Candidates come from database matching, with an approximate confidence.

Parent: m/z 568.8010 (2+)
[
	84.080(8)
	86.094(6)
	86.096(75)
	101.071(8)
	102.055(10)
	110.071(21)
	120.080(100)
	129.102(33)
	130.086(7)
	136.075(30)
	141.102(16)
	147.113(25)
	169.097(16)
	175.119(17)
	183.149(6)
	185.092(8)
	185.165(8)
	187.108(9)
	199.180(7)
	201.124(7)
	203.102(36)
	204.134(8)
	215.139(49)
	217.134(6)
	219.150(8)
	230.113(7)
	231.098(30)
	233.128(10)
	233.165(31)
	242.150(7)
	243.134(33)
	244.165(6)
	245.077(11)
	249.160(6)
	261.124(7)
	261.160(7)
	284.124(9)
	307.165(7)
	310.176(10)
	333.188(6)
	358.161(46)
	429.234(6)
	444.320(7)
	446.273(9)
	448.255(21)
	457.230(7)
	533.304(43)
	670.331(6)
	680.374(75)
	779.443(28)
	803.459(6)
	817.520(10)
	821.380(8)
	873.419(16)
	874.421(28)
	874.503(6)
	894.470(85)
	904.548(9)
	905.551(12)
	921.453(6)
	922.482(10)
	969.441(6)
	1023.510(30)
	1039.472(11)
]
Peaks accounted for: 175.119 y1 +R, 333.188 y3 +TG, 446.273 y4 +I, 533.304 y5 +S, 680.374 y6 +F, 779.443 y7 +V, 894.470 y8 +D, 1023.510 y9 +E, 243.134 b2 +IE, 358.161 b3 +D, 457.230 b4 +V, 215.139 a2, 429.234 a4, 201.124 internal-SI, 245.077 internal-ED, 86.096 L/I immonium, 102.055 E immonium, 120.080 F immonium
Sequences that fit:
- IEDVFSITGR: 99%
Formula: C50H81N13O17
Calculated monoisotopic mass: 1135.5873 Da
Precursor error: +0.1 ppm
Bond coverage: 8 of 9
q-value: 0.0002
From protein: Elongation factor Tu (tuf, A0A2G9IHV0)
Taxon: Prevotella intermedia
Peptide ends: one end was not made by the enzyme

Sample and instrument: This sample is of Prevotella intermedia ATCC 25611 = DSM 20706 origin. Experimental condition: strain: ATCC 25611; medium: brain-heart infusion and tryptic soy broth with hemin, vitamin K and cysteine; time: 24 h growth. Peptides were generated by digestion with trypsin. Tandem mass spectra were obtained on Orbitrap Fusion Lumos.